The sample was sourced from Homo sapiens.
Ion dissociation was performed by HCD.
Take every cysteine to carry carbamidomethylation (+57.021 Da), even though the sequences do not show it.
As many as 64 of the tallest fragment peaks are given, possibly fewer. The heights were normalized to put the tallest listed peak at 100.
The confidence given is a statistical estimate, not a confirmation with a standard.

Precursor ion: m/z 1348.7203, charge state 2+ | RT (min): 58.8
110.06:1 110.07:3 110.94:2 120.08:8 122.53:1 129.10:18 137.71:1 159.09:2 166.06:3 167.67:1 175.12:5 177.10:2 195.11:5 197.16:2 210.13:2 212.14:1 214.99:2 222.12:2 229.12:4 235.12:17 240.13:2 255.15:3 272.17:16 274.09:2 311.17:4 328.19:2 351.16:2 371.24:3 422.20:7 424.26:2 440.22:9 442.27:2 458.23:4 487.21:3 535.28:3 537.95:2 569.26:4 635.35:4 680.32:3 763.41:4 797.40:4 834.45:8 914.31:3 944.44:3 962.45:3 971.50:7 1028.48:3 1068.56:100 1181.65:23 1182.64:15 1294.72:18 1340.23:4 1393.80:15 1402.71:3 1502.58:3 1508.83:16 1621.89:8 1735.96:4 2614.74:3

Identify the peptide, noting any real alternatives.
EAKEEFLDLLDVLLPHAQTYVPR
How sure: very strong

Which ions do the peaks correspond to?
175.12 [y1], 272.17 [y2], 371.24 [y3], 635.35 [y5], 763.41 [y6], 834.45 [y7], 971.50 [y8], 1068.56 [y9], 1181.65 [y10], 1294.72 [y11], 1393.80 [y12], 1508.83 [y13], 1621.89 [y14], 458.23 [b4], 962.45 [b8], 1402.71 [b12], 255.15 [y2-NH3], 311.17 [b3-H2O], 440.22 [b4-H2O], 569.26 [b5-H2O], 944.44 [b8-H2O], 229.12 [int(LD)], 235.12 [int(PH)], 110.07 [imm. H], 120.08 [imm. F]